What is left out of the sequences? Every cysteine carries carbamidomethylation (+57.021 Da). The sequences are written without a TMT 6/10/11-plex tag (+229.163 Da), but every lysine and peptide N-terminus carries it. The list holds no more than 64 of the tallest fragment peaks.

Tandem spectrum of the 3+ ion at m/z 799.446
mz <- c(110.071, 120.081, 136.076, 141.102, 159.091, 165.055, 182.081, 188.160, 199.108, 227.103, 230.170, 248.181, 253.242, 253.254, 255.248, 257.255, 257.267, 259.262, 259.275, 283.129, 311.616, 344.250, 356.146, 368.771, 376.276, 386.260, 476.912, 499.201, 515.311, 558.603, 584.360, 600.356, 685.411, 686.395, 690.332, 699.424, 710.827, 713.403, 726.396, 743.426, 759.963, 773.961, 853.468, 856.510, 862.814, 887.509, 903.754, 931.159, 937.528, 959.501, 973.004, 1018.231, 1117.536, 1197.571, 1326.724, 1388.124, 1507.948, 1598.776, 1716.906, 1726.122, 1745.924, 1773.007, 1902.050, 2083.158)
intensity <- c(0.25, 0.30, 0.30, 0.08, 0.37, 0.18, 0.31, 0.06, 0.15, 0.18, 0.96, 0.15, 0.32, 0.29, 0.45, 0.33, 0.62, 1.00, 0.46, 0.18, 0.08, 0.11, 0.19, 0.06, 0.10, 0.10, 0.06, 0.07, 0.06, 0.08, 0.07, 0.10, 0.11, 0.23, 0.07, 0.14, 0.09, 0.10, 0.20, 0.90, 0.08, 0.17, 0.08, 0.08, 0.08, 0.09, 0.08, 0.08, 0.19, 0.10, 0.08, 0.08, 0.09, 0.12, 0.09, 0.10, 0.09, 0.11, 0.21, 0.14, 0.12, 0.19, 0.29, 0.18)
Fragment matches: y1 at 182.081, y2 at 283.129, b2 at 515.311, b4 at 743.426, b5 at 856.510, b8++ at 773.961, b10 at 1773.007, b11 at 1902.050, b4-NH3 at 726.396, PEE internal at 356.146, KPE internal at 584.360, KPEE internal at 713.403, imm. F at 120.081, imm. Y at 136.076, imm. W at 159.091, cleaved tag at 230.170
Best hit: REIDLWFKPEEVITY
How sure: high
Modified residues: only the fixed ones
Chemical formula: C108[13C]8H176N22[15N]2O30
Calculated monoisotopic mass: 2395.3193 Da
Share of listed intensity explained: 37%
Cleavages seen: 8 of 14
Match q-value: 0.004
Taxon: Mytilus galloprovincialis
Precursor neutral mass: 2395.316 Da

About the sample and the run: The sample was prepared from Mytilus galloprovincialis. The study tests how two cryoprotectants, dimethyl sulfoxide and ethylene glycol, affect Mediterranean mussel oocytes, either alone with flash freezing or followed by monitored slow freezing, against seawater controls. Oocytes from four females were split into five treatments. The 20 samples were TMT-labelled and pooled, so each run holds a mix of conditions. Conditions of this sample: material: oocytes; multiplexed conditions: seawater control, DMSO 1.5 M, ethylene glycol 1.5 M, each cryoprotectant with flash freezing or monitored slow freezing; fraction: 5. The proteins underwent trypsin digestion. Acquisition instrument: LTQ Orbitrap Elite.